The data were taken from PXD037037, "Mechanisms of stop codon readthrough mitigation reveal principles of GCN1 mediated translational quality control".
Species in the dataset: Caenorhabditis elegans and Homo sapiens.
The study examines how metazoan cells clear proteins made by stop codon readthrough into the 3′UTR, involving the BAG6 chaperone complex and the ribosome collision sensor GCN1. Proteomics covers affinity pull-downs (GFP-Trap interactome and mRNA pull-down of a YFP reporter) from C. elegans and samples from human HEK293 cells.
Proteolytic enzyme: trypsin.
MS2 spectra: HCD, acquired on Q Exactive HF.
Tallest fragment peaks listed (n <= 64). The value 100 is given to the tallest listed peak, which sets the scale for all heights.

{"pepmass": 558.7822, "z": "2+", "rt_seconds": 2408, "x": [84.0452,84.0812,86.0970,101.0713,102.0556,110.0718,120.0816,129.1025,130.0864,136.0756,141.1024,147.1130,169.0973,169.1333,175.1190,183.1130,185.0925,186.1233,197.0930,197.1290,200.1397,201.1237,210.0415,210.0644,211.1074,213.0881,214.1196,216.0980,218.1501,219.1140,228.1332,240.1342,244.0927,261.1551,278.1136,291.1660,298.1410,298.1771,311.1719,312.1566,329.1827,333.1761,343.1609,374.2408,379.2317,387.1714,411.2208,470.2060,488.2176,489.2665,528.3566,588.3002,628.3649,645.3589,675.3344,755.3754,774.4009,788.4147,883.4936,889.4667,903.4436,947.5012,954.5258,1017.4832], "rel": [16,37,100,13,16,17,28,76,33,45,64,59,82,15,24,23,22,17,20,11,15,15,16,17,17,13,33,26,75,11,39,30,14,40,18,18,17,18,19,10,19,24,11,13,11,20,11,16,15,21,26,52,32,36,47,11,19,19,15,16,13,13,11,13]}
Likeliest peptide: VNEEGVDINK [high]
Modified residues: none | Formula: C46H77N13O19 | From protein: Suppressor of Ty 6 homolog (emb-5, P34703) | Position in protein: 935-944 | Protein's organism: Caenorhabditis elegans | Measured neutral mass: 1115.550 Da
Peak identities: 84.0452: Imm-E-H2O; 84.0812: Imm-K-NH3; 86.0970: Imm-L/I; 102.0556: Imm-E; 129.1025: y1-H2O; 130.0864: y1-NH3; 147.1130: y1; 186.1233: a2; 197.0930: b2-NH3; 214.1196: b2; 261.1551: y2; 343.1609: b3; 374.2408: y3; 489.2665: y4; 645.3589: y6; 774.4009: y7; 903.4436: y8; 1017.4832: y9